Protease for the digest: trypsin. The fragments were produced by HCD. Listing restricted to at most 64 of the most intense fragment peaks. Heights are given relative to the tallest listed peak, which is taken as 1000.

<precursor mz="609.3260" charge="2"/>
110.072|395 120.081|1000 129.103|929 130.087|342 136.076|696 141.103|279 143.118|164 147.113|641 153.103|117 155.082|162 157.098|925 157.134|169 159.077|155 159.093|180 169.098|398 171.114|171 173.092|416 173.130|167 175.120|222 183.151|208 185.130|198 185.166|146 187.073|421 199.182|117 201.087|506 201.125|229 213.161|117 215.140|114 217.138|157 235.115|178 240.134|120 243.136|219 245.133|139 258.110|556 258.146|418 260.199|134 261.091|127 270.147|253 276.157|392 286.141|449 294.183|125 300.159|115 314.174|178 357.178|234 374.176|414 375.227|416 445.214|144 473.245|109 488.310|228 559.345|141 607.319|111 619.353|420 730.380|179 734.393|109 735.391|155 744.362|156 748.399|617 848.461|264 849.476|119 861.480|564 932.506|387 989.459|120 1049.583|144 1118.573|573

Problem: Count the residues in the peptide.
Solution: The peptide is 11 residues long.

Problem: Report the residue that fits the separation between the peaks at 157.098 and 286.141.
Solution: The residue mass of glutamate (E) is 129.043, which matches the gap of 129.043.

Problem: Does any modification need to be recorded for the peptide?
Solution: No modifications to list.

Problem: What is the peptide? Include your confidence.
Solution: VGEALEMLVEK
Certainty: 99%

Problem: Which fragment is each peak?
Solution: 147.11 [y_1]; 276.16 [y_2]; 375.23 [y_3]; 488.31 [y_4]; 619.35 [y_5]; 748.40 [y_6]; 861.48 [y_7]; 1118.57 [y_10]; 157.10 [b_2]; 286.14 [b_3]; 357.18 [b_4]; 130.09 [y_1-NH3]; 730.38 [y_6-H2O]; 129.10 [a_2]; 258.15 [a_3]; 157.13 [internal AL-CO]; 159.08 [internal GE-CO]; 173.09 [internal EA-CO]; 185.13 [internal AL]; 185.17 [internal LV-CO]; 187.07 [internal GE]; 201.09 [internal EA]; 213.16 [internal LV]; 215.14 [internal LE-CO]; 217.14 [internal ML-CO]; 243.14 [internal LE]; 245.13 [internal ML]; 258.11 [internal GEA]; 261.09 [internal EM]; 314.17 [internal EAL]; 374.18 [internal LEM]; 445.21 [internal ALEM]; 473.25 [internal EMLV]

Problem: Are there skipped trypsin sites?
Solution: Zero missed sites.